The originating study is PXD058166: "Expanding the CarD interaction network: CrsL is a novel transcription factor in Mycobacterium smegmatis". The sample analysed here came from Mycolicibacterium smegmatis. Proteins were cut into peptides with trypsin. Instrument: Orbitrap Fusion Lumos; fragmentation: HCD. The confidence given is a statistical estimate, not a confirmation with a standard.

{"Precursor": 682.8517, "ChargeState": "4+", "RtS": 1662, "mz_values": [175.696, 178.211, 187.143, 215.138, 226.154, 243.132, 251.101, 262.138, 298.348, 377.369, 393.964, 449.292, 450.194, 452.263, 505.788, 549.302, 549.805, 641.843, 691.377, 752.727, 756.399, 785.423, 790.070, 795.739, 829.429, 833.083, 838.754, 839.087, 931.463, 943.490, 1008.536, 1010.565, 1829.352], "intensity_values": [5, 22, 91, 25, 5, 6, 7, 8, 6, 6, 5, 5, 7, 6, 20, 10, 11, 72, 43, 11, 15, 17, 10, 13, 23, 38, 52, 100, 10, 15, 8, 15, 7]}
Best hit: TLEENQKVEFEVGQSPKGPQATGVR
Chance of being right: 90%
Molecular formula: C117H190N34O41
Bond coverage: 10 of 24
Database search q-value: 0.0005
From protein: Probable cold shock protein A (cspA, A0R5E1)
Protein positions: 41-65
Taxon: Mycolicibacterium smegmatis
Fragment matches: 785.423 y_8, 1010.565 y_10, 505.788 y_10(2+), 549.302 y_11(2+), 641.843 y_13(2+), 691.377 y_14(2+), 829.429 y_16(2+), 943.490 y_18(2+), 752.727 y_21(3+), 795.739 y_22(3+), 838.754 y_23(3+), 215.138 b_2, 187.143 a_2, 226.154 int PK, 243.132 int LE, 549.805 y_11(2+)+i, 839.087 y_23(3+)+i